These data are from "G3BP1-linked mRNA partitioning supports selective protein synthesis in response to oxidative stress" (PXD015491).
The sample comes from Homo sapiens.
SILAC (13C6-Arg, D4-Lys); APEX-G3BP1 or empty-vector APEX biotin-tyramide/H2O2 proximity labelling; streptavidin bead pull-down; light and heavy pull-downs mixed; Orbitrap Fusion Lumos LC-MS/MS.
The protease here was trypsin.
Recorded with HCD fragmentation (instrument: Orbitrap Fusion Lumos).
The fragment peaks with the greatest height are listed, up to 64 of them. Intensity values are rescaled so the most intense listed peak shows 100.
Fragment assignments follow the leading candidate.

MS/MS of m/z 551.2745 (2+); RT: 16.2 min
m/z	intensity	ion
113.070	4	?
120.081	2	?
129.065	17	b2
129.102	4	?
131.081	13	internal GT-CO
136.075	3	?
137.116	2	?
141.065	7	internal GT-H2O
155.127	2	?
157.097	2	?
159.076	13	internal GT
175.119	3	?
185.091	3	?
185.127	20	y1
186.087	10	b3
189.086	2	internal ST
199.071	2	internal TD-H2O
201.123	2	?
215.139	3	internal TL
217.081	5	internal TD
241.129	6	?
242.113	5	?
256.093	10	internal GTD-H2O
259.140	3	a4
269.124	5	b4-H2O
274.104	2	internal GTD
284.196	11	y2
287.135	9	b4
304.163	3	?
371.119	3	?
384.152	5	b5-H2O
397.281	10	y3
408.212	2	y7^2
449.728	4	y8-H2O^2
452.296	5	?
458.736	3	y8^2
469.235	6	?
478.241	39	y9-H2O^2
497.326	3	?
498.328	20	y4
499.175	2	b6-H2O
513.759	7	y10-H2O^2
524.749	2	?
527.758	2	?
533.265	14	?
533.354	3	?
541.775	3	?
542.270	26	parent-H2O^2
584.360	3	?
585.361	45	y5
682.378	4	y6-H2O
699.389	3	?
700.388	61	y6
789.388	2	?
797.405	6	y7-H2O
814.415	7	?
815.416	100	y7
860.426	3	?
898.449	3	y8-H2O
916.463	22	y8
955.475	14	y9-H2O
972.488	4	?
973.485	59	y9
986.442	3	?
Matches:
1. GAGTDDSTLVR[Label:13C(6)15N(4)] 99%
Modifications: a heavy SILAC label on R11
Elemental formula: C37[13C]6H74N10[15N]4O19
Explained intensity: 84%
Source protein: Annexin A7 (ANXA7, P20073)